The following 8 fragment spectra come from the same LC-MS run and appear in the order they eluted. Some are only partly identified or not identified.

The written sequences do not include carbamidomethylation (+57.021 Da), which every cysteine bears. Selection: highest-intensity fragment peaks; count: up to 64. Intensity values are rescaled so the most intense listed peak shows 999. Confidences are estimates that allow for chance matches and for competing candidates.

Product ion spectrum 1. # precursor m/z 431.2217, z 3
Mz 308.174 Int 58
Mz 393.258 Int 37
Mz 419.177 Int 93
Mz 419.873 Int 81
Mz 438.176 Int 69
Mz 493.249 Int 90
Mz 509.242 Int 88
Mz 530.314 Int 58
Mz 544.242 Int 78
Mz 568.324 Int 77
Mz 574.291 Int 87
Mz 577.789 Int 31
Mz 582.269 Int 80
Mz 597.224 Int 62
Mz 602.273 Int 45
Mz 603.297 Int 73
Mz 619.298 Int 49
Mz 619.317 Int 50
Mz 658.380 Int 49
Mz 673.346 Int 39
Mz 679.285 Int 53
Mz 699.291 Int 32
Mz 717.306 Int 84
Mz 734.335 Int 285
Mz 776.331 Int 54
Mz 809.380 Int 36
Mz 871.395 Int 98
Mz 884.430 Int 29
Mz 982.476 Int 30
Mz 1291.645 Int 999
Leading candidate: HAVLHDQTN[Deamidated]GAK
P(correct): 0.95
Assigned peaks: {"b3": 308.174, "b9^2": 509.242, "y11^2": 577.789, "y6-NH3": 602.273, "y6": 619.298, "b6": 673.346, "y7-NH3": 717.306, "y7": 734.335, "y8": 871.395, "b8-H2O": 884.430, "prec": 1291.645}

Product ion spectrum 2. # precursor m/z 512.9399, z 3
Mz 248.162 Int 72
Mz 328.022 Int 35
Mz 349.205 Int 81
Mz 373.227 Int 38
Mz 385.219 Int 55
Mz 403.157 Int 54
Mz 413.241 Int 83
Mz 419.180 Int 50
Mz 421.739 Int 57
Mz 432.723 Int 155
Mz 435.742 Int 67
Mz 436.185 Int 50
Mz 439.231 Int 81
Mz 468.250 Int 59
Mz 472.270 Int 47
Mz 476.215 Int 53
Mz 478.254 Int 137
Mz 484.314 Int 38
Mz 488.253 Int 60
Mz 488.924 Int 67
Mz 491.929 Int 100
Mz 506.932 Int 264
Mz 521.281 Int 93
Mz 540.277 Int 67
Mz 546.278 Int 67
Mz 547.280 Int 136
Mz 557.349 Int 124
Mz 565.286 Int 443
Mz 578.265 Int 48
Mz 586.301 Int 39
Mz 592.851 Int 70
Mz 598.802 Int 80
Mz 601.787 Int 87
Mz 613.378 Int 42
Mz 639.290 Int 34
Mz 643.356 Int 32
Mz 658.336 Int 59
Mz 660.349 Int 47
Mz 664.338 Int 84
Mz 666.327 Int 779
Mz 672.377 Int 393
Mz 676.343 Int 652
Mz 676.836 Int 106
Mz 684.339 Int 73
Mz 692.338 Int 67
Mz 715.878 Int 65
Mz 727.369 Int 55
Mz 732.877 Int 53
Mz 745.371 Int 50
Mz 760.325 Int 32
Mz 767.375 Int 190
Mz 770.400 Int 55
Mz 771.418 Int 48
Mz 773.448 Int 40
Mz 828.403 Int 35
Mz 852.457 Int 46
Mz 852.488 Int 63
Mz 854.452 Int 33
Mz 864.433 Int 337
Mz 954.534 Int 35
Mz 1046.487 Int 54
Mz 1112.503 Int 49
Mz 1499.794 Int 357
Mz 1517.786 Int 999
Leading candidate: ALLKMDPTTSETTK at M+1
P(correct): 0.99
Assigned peaks: {"y2": 248.162, "y3": 349.205, "int LKM": 373.227, "b7^2": 385.219, "int TTSE": 419.180, "y8^2": 432.723, "b8^2": 435.742, "y4": 478.254, "int LKMD": 488.253, "y13^3": 488.924, "prec-NH3^3": 506.932, "y5-H2O": 547.280, "b5": 557.349, "y5": 565.286, "y6": 666.327, "b6": 672.377, "y12^2": 676.343, "y13^2": 732.877, "y7": 767.375, "b8-H2O": 852.457, "y8": 864.433}

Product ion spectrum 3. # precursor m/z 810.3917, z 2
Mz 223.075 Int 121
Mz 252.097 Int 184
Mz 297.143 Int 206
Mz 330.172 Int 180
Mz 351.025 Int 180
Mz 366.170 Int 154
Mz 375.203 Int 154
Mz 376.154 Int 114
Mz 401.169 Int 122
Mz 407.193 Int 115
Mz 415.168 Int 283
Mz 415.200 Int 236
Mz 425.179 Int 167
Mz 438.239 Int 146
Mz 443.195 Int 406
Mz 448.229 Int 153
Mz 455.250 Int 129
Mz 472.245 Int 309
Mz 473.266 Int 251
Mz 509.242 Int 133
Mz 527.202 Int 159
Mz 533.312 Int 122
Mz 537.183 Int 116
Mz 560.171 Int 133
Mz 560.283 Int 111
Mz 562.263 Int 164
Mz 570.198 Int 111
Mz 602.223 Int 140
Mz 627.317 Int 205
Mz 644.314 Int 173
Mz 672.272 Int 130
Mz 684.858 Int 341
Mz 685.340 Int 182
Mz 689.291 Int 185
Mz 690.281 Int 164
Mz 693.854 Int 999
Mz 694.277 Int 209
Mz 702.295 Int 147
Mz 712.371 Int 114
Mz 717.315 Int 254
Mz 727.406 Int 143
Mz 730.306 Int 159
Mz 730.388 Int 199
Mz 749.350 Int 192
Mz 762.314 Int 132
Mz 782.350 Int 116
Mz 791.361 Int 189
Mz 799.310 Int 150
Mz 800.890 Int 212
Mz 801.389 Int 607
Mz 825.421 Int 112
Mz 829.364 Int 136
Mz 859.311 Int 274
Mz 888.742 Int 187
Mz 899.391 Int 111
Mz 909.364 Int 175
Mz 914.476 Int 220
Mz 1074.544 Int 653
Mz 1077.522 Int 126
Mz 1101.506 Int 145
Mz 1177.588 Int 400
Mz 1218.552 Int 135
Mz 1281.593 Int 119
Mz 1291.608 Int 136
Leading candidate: ACPSQWSAVAGSPATK at M+2
P(correct): 0.35
Assigned peaks: {"b5-NH3": 527.202, "y14-H2O^2": 684.858, "y14-NH3^2": 685.340, "y14^2": 693.854, "b6": 730.306, "b7-H2O": 799.310, "prec-NH3^2": 800.890, "prec-NH3^2 iso1": 801.389, "y11": 1074.544, "b13-H2O": 1281.593}

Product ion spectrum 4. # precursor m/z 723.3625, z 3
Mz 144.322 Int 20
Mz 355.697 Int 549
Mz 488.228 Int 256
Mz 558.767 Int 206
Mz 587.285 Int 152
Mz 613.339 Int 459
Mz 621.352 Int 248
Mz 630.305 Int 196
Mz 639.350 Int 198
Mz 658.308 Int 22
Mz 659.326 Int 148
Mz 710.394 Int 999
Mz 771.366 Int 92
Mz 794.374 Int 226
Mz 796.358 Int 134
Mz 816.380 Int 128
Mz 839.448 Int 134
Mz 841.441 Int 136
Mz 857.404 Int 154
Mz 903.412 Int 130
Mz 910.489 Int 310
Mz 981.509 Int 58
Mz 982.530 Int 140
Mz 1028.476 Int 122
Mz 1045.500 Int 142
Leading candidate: ATGTGGAAASASAAAAAAEPPGGGVRA
P(correct): 0.90
Assigned peaks: {"y8^2": 355.697, "b8": 587.285, "y7": 613.339, "b9": 658.308, "y8": 710.394, "b11": 816.380, "y9": 839.448, "b12": 903.412, "y10": 910.489, "y11": 981.509, "b14": 1045.500}

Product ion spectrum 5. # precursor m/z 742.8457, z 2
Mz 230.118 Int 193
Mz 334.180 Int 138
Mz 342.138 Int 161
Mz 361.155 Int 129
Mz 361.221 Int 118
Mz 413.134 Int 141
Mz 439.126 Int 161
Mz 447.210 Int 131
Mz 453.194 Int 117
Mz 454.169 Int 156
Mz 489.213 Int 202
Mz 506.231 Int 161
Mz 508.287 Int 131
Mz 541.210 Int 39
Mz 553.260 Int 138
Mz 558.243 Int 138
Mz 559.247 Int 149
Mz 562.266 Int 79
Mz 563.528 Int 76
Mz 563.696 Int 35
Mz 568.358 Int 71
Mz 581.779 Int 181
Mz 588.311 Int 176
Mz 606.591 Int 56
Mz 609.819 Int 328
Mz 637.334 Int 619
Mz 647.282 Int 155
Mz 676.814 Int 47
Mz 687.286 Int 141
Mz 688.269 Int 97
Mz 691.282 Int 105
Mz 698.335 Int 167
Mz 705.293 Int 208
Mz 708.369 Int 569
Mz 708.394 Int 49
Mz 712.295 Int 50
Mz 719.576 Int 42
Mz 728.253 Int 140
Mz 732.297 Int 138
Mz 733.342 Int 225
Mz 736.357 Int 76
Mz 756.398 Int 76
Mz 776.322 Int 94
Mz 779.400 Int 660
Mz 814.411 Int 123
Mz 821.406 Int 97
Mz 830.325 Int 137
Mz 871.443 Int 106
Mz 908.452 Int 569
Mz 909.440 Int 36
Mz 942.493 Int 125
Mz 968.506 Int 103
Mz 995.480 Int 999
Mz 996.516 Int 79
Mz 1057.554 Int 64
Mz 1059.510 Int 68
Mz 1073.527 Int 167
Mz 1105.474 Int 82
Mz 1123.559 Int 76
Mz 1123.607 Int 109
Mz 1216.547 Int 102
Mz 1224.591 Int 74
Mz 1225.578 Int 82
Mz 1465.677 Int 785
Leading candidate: AGMTQSEAAEFVSR at M+1
P(correct): 0.99
Assigned peaks: {"b4": 361.155, "y3": 361.221, "b5": 489.213, "y4": 508.287, "y10-H2O^2": 553.260, "b6-H2O": 558.243, "b6-H2O iso1": 559.247, "y10^2": 562.266, "y5": 637.334, "b7-H2O": 687.286, "b7-NH3": 688.269, "b7": 705.293, "y6": 708.369, "prec-H2O^2": 733.342, "b8": 776.322, "y7": 779.400, "b9-NH3": 830.325, "y8": 908.452, "y9": 995.480, "b11-H2O": 1105.474, "y10": 1123.559, "y11": 1224.591}

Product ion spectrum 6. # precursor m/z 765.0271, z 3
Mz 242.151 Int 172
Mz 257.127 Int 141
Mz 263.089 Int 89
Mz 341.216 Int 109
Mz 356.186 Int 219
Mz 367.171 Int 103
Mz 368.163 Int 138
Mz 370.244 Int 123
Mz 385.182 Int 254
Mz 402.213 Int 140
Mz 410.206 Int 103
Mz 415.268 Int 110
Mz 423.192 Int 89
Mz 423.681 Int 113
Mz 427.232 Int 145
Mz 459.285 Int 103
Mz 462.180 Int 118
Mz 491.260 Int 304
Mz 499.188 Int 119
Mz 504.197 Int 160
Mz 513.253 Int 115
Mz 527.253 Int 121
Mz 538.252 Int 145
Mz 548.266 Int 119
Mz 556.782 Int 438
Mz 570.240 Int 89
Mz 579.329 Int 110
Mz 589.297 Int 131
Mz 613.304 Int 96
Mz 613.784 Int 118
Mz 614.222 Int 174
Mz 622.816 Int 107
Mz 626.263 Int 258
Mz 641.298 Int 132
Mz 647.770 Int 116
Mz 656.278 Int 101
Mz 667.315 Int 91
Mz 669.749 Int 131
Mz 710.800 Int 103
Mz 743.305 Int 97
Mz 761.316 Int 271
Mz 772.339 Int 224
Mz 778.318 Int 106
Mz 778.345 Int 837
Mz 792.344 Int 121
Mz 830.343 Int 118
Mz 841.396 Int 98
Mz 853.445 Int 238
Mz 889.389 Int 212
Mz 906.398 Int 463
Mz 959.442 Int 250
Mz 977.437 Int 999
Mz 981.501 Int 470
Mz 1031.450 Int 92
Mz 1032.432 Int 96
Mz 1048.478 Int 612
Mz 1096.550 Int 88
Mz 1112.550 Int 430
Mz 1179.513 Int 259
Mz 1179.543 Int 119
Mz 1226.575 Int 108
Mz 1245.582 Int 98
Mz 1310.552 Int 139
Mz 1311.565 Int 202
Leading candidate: IGAVGAQQQQMMAAQQQMDEK at M+2
P(correct): 0.90
Assigned peaks: {"b3": 242.151, "int MM": 263.089, "b4": 341.216, "int QQQ": 385.182, "int QMMA": 462.180, "b7-H2O": 579.329, "y12-H2O^2": 710.800, "y6-NH3": 761.316, "y6": 778.345, "b9": 853.445, "y7-NH3": 889.389, "y7": 906.398, "y8-H2O": 959.442, "y8": 977.437, "b10": 981.501, "y9-NH3": 1031.450, "y9": 1048.478, "b11": 1112.550, "y10": 1179.513, "b12-NH3": 1226.575, "y11": 1310.552, "y11 iso1": 1311.565}

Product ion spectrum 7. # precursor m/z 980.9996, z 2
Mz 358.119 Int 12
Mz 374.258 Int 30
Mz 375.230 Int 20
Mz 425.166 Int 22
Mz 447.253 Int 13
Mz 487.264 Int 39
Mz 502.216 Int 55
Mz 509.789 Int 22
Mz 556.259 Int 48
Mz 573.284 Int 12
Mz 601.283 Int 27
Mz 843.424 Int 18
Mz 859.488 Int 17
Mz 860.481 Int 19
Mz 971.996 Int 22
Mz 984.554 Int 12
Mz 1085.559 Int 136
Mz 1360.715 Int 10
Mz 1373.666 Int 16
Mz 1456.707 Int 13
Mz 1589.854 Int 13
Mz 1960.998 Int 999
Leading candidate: SDAVEVFKPETGLTPTNR
P(correct): 0.60
Assigned peaks: {"y4": 487.264, "b5": 502.216, "a6": 573.284, "b6": 601.283, "prec-H2O^2": 971.996, "y10": 1085.559, "y12": 1360.715, "b14-H2O": 1456.707, "prec": 1960.998}

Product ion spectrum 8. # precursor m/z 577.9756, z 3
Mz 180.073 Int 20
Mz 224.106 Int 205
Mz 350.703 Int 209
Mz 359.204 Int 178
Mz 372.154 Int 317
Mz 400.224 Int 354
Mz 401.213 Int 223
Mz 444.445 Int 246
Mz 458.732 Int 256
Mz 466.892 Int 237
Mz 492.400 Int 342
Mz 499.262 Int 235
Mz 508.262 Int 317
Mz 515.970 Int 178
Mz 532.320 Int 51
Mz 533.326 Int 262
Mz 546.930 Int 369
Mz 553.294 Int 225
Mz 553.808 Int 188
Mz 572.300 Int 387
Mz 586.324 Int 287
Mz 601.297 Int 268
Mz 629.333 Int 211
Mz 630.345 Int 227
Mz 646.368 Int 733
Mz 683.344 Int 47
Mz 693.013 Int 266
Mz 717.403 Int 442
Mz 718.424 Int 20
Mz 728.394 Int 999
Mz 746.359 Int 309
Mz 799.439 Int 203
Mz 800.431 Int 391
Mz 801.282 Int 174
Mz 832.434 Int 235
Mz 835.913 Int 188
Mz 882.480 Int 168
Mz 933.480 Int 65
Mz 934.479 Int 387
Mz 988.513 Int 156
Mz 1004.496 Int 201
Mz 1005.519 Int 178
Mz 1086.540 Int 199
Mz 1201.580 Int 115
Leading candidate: GSAAKDVVATDANPFLR
P(correct): 0.90
Assigned peaks: {"y6^2": 359.204, "b9^2": 400.224, "y8-NH3^2": 458.732, "b11^2": 508.262, "y4": 532.320, "prec-NH3^3": 572.300, "b7": 629.333, "y5": 646.368, "y6": 717.403, "b8": 728.394, "b9": 799.439, "y7": 832.434, "b10-H2O": 882.480, "y8": 933.480, "y9": 1004.496, "b12": 1086.540}

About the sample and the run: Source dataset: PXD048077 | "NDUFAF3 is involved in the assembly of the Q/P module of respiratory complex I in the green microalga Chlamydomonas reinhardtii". The material is from Chlamydomonas reinhardtii. Conditions of this sample: material: purified mitochondria; extract: immunoprecipitation eluate. enzyme=trypsin. Data acquired on Q Exactive.